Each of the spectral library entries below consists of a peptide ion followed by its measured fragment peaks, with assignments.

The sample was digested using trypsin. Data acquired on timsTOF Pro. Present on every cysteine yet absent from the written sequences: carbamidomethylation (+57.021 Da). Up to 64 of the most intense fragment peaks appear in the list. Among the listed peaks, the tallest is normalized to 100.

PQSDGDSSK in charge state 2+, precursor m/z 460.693
  [244.119, 11]
  [255.163, 10]
  [261.119, 14]
  [267.136, 11]
  [281.606, 13]
  [286.135, 10]
  [292.075, 14]
  [295.141, 14]
  [310.058, 15]
  [314.096, 10]
  [321.172, 63] [y3]
  [330.087, 11]
  [339.082, 11]
  [339.629, 13] [y7-NH3++]
  [341.215, 14]
  [370.134, 11]
  [388.142, 10] [int. QSDG]
  [396.080, 12]
  [399.079, 19]
  [403.159, 12]
  [403.662, 17]
  [408.200, 14]
  [409.090, 12]
  [416.163, 10]
  [425.539, 16]
  [427.093, 14]
  [432.235, 15]
  [438.125, 16]
  [439.227, 10]
  [444.138, 12]
  [452.182, 10] [p-NH3++]
  [463.236, 11]
  [469.146, 12]
  [469.243, 19]
  [472.209, 14]
  [486.140, 34]
  [493.217, 39] [y5]
  [508.245, 11]
  [514.149, 25]
  [516.228, 13]
  [535.180, 14]
  [555.187, 13]
  [562.258, 64]
  [608.243, 23] [y6]
  [609.267, 10]
  [614.211, 15]
  [630.330, 10]
  [643.198, 10]
  [644.210, 12]
  [659.224, 10]
  [688.218, 10]
  [695.280, 100] [y7]
  [725.318, 27]
  [725.339, 11]
  [738.306, 14]
  [788.294, 23]
  [788.325, 11]
  [794.320, 10]
  [805.305, 10]
  [806.306, 33] [y8-NH3]
  [806.329, 19]
  [822.372, 79]
  [823.331, 63] [y8]
  [824.363, 20]
Confidence: 0.99

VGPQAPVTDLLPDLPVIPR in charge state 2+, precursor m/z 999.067
  [273.177, 7]
  [297.154, 7] [int. PQA]
  [297.187, 9]
  [342.209, 7]
  [354.210, 7] [a4]
  [382.206, 25] [b4]
  [385.256, 8] [y3]
  [410.223, 9]
  [418.200, 10]
  [425.249, 9] [a5]
  [436.217, 24] [b5-NH3]
  [438.225, 8]
  [450.275, 7]
  [453.241, 100] [b5]
  [454.233, 9]
  [468.314, 8]
  [581.359, 7]
  [581.373, 27] [y5]
  [610.796, 8]
  [612.374, 8]
  [649.362, 7] [b7]
  [650.359, 15]
  [672.338, 7]
  [675.377, 7]
  [694.447, 14] [y6]
  [698.366, 9]
  [732.376, 9]
  [733.403, 11]
  [750.409, 12] [b8]
  [765.450, 6]
  [772.949, 8] [y14++]
  [783.411, 7]
  [808.948, 15]
  [808.971, 7]
  [850.380, 7]
  [865.434, 8] [b9]
  [882.401, 6]
  [906.532, 39] [y8]
  [907.559, 7]
  [909.410, 7]
  [913.826, 8]
  [921.020, 20] [y17++]
  [921.544, 14]
  [935.508, 7]
  [950.473, 7]
  [978.452, 7]
  [978.508, 32] [b10]
  [989.495, 8]
  [990.068, 12] [p-H2O++]
  [991.569, 7]
  [995.853, 11]
  [1000.828, 14]
  [1000.923, 10]
  [1001.037, 19]
  [1003.873, 8]
  [1019.631, 17]
  [1091.579, 11]
  [1092.609, 7]
  [1132.700, 13] [y10]
  [1133.734, 6]
  [1203.078, 9]
  [1307.677, 7]
  [1544.900, 24] [y14]
  [1546.901, 7]
Confidence: 0.99